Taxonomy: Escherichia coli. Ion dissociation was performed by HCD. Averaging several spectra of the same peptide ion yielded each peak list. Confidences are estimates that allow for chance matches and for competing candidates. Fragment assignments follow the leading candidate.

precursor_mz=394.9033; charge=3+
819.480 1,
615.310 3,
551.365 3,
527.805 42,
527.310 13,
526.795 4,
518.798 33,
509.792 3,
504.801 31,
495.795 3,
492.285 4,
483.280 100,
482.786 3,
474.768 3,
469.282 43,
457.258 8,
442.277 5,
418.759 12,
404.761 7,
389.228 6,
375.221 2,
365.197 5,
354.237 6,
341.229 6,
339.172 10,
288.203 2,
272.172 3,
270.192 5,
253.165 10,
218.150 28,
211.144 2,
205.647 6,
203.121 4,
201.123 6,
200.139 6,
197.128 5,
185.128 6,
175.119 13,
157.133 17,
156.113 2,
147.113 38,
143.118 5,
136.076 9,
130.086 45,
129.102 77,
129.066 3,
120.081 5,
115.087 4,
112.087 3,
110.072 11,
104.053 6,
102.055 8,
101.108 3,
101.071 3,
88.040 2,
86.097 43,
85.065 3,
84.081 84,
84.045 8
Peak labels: 84.045 = immonium E-H2O | 84.081 = immonium K-NH3 | 86.097 = immonium L/I | 101.108 = immonium K | 102.055 = immonium E | 112.087 = immonium R-NH3 | 129.102 = y1-H2O | 130.086 = y1-NH3 | 147.113 = y1 | 200.139 = y2-H2O | 201.123 = y2-NH3 | 211.144 = internal PL | 218.150 = y2 | 253.165 = b2-NH3 | 270.192 = b2 | 341.229 = b3 | 354.237 = b6^2+ | 389.228 = parent-NH3^3+ | 418.759 = b7^2+ | 457.258 = y8^2+ | 474.768 = b8-NH3^2+ | 483.280 = b8^2+ | 509.792 = b9-H2O^2+ | 518.798 = b9^2+ | 526.795 = y9-NH3^2+ | 551.365 = b5 | 615.310 = y5-NH3 | 819.480 = b7-NH3
Proposed peptide: LRAPLREEAK
Confidence: 99%
Lower-ranked matches: none close
Modified residues: none; Elemental formula: C51H91N17O15; Share of listed intensity explained: 67%; Cleavages seen: 7 of 9; Taxon: Escherichia coli; Residues whose order the peaks leave open: L1-R2, P4-L5